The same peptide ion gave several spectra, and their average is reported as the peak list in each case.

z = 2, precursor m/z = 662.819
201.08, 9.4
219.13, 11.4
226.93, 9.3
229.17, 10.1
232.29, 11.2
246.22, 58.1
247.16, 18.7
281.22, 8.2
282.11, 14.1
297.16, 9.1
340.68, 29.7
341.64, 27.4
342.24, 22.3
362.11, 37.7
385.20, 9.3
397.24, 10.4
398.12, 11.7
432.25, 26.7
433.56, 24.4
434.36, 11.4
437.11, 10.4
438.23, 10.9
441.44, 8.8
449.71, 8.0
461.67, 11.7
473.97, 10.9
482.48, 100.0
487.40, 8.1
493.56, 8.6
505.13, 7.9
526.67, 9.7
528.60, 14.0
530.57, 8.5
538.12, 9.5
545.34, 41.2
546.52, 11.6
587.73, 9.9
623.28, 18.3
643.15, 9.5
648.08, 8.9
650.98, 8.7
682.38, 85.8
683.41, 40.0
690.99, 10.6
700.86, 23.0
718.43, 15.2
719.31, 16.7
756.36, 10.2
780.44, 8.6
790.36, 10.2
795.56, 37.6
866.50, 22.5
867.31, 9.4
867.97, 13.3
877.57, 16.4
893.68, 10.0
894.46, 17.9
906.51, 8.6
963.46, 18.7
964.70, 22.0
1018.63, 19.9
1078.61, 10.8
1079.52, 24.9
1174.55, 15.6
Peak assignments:
219.13 → a2+
229.17 → y2-NH3+ or b2-H2O+
246.22 → y2+
362.11 → b3+
432.25 → y4+
482.48 → y9++
545.34 → y5+
546.52 → y5+ iso1
643.15 → b6+
682.38 → y6+
683.41 → y6+ iso1
780.44 → b7+
795.56 → y7+
866.50 → y8+
867.31 → y8+ iso1
963.46 → y9+
1078.61 → y10+
1079.52 → b10+
Candidates, best first:
  MDDPALHIADAR 99%
PTMs: none; Calculated mass: 1323.6241 Da; Explained intensity: 48%; Taxon: Escherichia coli; Order not fixed by the main ion series: M1-D2, A9-D10, A11-R12

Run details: The biological material was derived from Escherichia coli. Fragmentation used: HCD. Low-resolution MS/MS; allow 0.5 m/z on fragment masses.